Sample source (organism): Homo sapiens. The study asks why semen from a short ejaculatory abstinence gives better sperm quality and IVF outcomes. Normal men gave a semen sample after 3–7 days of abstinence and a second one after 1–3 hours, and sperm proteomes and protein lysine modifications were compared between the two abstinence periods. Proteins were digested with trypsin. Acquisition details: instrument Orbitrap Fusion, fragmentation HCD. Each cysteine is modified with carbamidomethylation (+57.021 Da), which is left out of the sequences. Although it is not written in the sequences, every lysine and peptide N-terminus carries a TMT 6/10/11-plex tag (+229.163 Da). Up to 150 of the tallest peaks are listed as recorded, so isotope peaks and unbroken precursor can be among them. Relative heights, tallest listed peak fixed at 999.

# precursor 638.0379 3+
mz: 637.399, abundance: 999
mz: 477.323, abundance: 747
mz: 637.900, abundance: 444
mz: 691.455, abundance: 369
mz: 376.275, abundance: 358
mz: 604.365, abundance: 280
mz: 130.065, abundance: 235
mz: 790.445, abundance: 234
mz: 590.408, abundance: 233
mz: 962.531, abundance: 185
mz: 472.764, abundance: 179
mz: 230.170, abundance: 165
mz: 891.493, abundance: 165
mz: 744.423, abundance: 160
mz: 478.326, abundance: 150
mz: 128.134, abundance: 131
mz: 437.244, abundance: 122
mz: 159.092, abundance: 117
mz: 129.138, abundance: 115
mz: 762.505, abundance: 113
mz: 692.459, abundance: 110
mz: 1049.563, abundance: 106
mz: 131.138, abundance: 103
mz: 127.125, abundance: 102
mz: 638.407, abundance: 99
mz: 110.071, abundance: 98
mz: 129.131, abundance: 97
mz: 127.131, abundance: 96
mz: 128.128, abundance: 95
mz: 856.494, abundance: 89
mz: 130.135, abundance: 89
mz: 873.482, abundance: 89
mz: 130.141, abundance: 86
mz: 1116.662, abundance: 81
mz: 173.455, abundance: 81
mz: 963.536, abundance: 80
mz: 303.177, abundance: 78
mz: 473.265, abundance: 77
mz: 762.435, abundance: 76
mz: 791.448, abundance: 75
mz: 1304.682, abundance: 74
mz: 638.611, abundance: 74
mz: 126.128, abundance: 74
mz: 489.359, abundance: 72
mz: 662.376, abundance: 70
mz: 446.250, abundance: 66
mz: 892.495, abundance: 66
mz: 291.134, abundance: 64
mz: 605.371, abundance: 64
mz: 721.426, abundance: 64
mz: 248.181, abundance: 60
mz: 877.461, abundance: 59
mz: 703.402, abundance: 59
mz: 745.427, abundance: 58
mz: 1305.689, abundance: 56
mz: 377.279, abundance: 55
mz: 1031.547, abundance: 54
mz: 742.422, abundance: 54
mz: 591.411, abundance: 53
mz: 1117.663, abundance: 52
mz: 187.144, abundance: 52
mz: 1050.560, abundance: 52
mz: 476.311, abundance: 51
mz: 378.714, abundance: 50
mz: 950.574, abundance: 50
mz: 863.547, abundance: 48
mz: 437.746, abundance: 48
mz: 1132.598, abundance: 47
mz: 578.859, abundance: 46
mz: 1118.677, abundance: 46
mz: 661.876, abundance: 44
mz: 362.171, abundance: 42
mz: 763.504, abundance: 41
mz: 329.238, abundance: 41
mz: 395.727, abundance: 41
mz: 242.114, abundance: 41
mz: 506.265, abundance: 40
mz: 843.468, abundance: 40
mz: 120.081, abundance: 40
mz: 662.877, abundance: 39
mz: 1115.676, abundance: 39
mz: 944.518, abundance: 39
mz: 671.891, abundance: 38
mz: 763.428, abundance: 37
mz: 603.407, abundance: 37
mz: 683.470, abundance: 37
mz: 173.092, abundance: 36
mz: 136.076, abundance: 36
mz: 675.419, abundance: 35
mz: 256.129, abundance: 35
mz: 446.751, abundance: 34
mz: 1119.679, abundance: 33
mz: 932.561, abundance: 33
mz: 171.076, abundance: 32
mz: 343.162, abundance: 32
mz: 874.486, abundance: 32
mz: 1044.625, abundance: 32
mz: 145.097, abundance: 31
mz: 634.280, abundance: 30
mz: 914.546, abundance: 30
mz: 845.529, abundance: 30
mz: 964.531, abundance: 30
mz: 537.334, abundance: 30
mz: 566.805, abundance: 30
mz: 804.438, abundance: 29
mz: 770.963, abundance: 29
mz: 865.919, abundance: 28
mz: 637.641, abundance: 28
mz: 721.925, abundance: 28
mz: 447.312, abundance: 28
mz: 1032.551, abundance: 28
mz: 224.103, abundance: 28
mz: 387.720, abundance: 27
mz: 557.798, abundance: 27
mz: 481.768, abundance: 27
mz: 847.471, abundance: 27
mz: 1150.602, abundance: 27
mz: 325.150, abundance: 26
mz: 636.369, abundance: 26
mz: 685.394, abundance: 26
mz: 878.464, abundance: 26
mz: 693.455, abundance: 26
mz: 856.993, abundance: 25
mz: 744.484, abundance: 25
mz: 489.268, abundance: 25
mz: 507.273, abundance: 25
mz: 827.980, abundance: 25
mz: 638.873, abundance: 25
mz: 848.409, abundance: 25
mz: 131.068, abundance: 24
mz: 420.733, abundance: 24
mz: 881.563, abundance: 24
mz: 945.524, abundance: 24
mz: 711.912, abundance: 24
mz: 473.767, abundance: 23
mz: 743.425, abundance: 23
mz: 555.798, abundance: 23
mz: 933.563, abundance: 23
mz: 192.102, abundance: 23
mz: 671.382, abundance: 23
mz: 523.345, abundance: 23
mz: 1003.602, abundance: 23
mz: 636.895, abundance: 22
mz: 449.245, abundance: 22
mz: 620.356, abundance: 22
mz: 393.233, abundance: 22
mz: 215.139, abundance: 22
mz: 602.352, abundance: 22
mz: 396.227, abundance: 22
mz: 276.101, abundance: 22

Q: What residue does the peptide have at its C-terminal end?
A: Lysine, K.

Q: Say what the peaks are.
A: immonium F (120.081) | reporter (126.128) | reporter (127.125) | reporter (127.131) | reporter (128.128) | reporter (128.134) | reporter (129.131) | reporter (129.138) | reporter (130.135) | reporter (130.141) | reporter (131.138) | int TA-28 (145.097) | immonium W (159.092) | int TA (173.092) | int TI-28 (187.144) | int TI (215.139) | tag ion (230.170) | b1 (329.238) | y1 (376.275) | y1 isotope (377.279) | b2 (476.311) | y2 (477.323) | y2 isotope (478.326) | y3 (590.408) | y3 isotope (591.411) | b3 (604.365) | b3 isotope (605.371) | y4 (691.455) | y4 isotope (692.459) | y5-18 (744.484) | b4 (790.445) | b4 isotope (791.448) | y6-18 (845.529) | y6 (863.547) | b5-18 (873.482) | b5-18 isotope (874.486) | b5 (891.493) | b5 isotope (892.495) | y7-18 (932.561) | y7-18 isotope (933.563) | b6-18 (944.518) | b6-18 isotope (945.524) | y7 (950.574) | b6 (962.531) | b6 isotope (963.536) | b6 2nd isotope (964.531) | y8-18 (1003.602) | b7-18 (1031.547) | b7-18 isotope (1032.551) | b7 (1049.563) | b7 isotope (1050.560) | b8-18 (1132.598) | b8 (1150.602) | b10-18 (1304.682) | b10-18 isotope (1305.689)

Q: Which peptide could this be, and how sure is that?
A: VFQWTASTATITK - high

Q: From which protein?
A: Lamin tail domain-containing protein 1 (LMNTD1, Q8N9Z9), residues 282 to 294.

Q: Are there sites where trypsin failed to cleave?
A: No, none.